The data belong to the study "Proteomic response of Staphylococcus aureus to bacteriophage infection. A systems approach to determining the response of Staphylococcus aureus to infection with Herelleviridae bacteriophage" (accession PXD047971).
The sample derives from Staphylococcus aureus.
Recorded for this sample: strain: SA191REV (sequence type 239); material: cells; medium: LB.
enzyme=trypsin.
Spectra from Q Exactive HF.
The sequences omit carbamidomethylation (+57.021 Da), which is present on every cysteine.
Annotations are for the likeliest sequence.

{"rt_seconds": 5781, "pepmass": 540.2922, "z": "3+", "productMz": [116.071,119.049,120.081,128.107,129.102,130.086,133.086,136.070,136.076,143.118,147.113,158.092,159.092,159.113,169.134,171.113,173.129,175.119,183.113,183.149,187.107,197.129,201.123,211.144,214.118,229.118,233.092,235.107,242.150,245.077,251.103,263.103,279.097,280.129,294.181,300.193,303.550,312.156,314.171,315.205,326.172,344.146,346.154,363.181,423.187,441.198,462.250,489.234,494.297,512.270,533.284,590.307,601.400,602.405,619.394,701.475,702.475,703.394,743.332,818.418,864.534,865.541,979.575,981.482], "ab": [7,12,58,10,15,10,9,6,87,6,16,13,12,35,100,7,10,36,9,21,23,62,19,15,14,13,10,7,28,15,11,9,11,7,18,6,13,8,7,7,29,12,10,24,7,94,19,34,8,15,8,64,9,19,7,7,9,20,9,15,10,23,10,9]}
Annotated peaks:
- imm Y, 136.076
- y6, 590.307
- y1, 175.119
- a2, 159.113
- internal-PLYD, 489.234
- internal-IGA, 242.150
- y3, 363.181
- b2, 187.107
- y7, 703.394
- y4, 462.250
- y8, 818.418
- y1-NH3, 158.092
- y3-NH3, 346.154
- y9, 981.482
- y5, 533.284
- b3, 300.193
Hits: {"SVIQPLYDIGAVGMR": 0.99}
Formula: C72H119N19O21S
Explained intensity: 34%
Backbone bonds with an ion: 10 of 14
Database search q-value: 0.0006
Observed mass: 1617.855 Da
Peptide ends: one end was not made by the enzyme